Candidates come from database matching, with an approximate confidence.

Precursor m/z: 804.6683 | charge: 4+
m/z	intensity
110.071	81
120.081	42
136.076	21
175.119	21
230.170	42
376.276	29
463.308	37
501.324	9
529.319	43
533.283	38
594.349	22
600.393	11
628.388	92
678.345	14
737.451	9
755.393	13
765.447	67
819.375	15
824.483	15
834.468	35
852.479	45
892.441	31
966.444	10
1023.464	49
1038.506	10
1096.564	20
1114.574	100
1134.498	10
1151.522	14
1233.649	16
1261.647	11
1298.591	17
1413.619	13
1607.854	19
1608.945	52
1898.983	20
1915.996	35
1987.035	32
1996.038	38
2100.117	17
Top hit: (tmt)-NYFTVAQNEK(tmt)FDAIYETEMSK(tmt)
Assignment confidence: 90%
Also possible: n/a
Molecular formula: C137[13C]12H226N29[15N]3O44S
Monoisotopic mass: 3214.6465 Da
Bonds covered: 7 of 20
Source protein: Sulfotransferase 1B1 (SULT1B1, O43704)
Location: 267-287
Observed mass: 3214.644 Da
Order not shown by the fragments: N1-T4, V5-D12, Y15-E18
Interpreted peaks: 376.28: y1 +K(tmt), 463.31: y2 +S, 594.35: y3 +M, 755.39: b4, 1916.00: b12, 1987.04: b13 +A, 2100.12: b14 +I, 1898.98: b12-NH3, 120.08: imm(F), 136.08: imm(Y), 230.17: cleaved tag

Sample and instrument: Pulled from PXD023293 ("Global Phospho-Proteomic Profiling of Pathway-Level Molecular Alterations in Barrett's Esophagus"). Origin (species): Homo sapiens. Sample details: material: esophageal biopsy; multiplexed: Barrett's esophagus, paired adjacent normal and non-Barrett's control biopsies. The protein sample was treated with trypsin for digestion. MS/MS acquired on Q Exactive HF-X. These are deconvoluted peaks, so an ion of higher charge, the precursor included, can appear at its 1+ m/z.